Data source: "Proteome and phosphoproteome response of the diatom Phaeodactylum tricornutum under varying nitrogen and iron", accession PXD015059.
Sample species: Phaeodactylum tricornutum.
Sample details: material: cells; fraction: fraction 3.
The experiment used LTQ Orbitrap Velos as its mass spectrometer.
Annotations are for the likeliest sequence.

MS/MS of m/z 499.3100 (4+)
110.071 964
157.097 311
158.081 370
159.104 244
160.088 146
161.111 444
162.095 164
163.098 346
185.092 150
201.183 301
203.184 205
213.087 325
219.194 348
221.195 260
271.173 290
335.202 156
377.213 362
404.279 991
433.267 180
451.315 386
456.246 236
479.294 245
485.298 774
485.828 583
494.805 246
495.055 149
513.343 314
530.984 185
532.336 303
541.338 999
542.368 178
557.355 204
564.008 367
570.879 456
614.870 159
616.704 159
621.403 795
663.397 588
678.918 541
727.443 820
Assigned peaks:
y1: 451.315
y3++: 485.828
y4++: 542.368
y5++: 570.879
y6++: 621.403
y7++: 678.918
y8++: 727.443
y8+++: 485.298
y9+++: 530.984
b1: 404.279
b2: 541.338
b2++: 271.173
b4++: 377.213
b6++: 456.246
a2: 513.343
p-H2O++++: 494.805
p-NH3++++: 495.055
int. PD-CO: 185.092
int. PD: 213.087
imm H: 110.071
First choice: (+304.21)-VHPDTGISK(+304.21)K(+304.21)
Estimated confidence: very strong, 99%
Also possible: none
Chemical formula: C68[13C]21H152N23[15N]3O24; Calculated mass: 1993.2088 Da; Mass error: +1.0 ppm; Precursor neutral mass: 1993.211 Da; Stretches of unproven order: S8-K9